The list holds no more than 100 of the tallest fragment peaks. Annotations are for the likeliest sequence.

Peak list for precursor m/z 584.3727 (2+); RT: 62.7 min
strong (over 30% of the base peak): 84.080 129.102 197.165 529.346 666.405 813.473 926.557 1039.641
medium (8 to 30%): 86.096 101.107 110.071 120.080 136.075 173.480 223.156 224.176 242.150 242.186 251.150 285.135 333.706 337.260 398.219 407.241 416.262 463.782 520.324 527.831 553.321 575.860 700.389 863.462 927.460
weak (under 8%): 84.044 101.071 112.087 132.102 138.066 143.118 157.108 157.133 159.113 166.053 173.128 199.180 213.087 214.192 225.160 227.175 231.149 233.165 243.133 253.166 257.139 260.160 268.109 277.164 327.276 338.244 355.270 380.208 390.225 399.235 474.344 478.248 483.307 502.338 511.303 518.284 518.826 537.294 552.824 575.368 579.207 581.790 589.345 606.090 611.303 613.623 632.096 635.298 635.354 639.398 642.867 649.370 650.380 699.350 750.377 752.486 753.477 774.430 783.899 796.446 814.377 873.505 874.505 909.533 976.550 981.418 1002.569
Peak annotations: 84.044 imm(Q-NH3), 84.080 imm(K-NH3), 86.096 imm(L/I), 101.071 imm(Q), 101.107 a1, 110.071 imm(H), 112.087 imm(R-NH3), 120.080 imm(F), 132.102 y1, 199.180 int(LL-CO), 214.192 a2, 223.156 int(HL-CO), 224.176 b2-H2O, 225.160 b2-NH3, 227.175 int(LL), 242.150 y2-H2O, 242.186 b2, 243.133 y2-NH3, 251.150 int(HL), 257.139 int(FH-CO), 260.160 y2, 285.135 int(FH), 327.276 a3, 333.706 y5++, 337.260 b3-H2O, 338.244 b3-NH3, 355.270 b3, 398.219 int(LFH), 399.235 y3-NH3, 407.241 y6++, 416.262 y3, 463.782 y7++, 474.344 a4, 502.338 b4, 511.303 int(LLFH), 518.826 b8++, 520.324 y8++, 529.346 y4, 575.368 precursor-H2O++, 575.860 precursor-NH3++, 639.398 b5, 666.405 y5, 752.486 b6, 796.446 y6-NH3, 813.473 y6, 909.533 y7-NH3, 926.557 y7, 1039.641 y8
Candidates, best first:
  KLLFHLRQL [99%]
Theoretical neutral mass: 1166.7288 Da | Backbone bonds with an ion: 8 of 8 | Protein match: Signal transducer and activator of transcription 2 (STAT2, P52630) | Organism: Homo sapiens | Measured neutral mass: 1166.731 Da | Order not shown by the fragments: none

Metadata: The sample was prepared from Homo sapiens. Recorded for this sample: run type: fraction series; strain: SK-N-MC expressing HLA-A*02:01; material: cells; health: Ewing sarcoma; treatment: interferon gamma; dose: 100 IU/mL; time: 24 h; extract: HLA class I peptides (bb7.2 immunoprecipitation); fraction: 7. The experiment did not involve protease digestion of the sample. These are HCD spectra acquired on Orbitrap Fusion.